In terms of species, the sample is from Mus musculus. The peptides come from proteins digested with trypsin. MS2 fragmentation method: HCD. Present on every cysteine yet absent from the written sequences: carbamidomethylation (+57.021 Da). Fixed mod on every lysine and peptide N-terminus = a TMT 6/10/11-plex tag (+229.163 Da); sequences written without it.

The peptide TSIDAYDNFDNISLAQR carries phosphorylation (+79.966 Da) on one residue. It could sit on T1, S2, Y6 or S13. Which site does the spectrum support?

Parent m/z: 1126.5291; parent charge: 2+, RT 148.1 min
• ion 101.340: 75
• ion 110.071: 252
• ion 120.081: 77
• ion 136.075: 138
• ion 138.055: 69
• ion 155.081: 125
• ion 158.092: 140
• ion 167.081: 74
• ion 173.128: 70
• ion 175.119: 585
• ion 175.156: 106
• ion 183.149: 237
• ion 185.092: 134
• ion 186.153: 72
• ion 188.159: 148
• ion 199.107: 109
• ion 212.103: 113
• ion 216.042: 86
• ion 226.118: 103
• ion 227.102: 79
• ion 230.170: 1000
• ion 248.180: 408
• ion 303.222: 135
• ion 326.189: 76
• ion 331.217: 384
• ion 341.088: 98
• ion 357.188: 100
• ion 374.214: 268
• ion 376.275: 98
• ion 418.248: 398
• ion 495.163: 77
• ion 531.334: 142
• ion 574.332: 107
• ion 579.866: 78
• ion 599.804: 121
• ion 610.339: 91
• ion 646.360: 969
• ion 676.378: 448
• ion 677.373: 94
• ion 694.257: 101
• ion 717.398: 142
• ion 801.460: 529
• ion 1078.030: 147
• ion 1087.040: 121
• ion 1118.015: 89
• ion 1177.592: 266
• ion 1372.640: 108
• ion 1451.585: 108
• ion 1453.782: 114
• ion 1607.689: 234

Ion evidence (b2 at 418.248, b3 at 531.334 and b4 at 646.360) fits Y6, not S2. Y6 accounts for b1 at 331.217, b2 at 418.248 and b4 at 646.360, which T1 cannot do. What is seen for y7 at 801.460, y10 at 1177.592 and b10 at 1451.585 fits Y6 and does not fit S13. The site of modification is Y6; the peptide is TSIDAY(+79.97)DNFDNISLAQR.

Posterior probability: 99%
Peak assignments: tag ion 230.17, b4 646.36, y1 175.12, y7 801.46, b2 418.25, b1 331.22, y3 374.21, y10 1177.59, b3 531.33, b5 717.40, y1-NH3 158.09, immonium Y 136.08, a1 303.22, b10 1451.59, y5 574.33, y3-NH3 357.19, precursor-NH3++ 1118.02, immonium Y(ph) 216.04, immonium F 120.08